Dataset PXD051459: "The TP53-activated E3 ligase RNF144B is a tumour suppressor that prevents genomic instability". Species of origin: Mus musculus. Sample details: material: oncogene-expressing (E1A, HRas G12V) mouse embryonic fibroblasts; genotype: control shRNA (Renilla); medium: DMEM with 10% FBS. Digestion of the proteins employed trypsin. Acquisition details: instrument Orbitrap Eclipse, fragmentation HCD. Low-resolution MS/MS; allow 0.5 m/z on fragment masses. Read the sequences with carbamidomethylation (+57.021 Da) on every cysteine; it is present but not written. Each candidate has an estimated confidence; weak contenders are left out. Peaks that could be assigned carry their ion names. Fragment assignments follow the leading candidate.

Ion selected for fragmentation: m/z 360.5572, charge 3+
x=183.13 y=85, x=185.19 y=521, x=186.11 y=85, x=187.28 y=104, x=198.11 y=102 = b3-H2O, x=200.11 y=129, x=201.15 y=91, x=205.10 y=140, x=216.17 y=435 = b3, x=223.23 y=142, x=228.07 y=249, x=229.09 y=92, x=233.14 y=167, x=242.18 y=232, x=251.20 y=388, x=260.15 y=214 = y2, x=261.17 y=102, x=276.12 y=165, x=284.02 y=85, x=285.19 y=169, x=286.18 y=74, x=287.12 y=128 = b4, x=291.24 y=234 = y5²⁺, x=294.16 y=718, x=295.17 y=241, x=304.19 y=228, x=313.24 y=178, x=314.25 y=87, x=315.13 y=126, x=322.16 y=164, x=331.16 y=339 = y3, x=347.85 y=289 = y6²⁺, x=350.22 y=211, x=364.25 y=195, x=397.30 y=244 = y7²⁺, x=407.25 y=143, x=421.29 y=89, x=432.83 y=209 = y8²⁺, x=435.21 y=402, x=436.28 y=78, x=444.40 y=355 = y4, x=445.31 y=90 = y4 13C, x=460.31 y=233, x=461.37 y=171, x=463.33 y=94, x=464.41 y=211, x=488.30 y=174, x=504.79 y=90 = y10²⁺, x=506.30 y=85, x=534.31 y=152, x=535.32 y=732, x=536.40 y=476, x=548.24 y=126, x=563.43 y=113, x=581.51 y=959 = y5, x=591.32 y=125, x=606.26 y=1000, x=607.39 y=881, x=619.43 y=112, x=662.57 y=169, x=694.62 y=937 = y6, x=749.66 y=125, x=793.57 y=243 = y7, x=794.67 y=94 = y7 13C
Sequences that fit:
1. ASGAVIHLALK (prob. 0.99)
Modifications: none
Calculated monoisotopic mass: 1078.6499 Da
Bonds covered: 8 of 10
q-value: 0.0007
Species: Mus musculus
Neutral mass: 1078.650 Da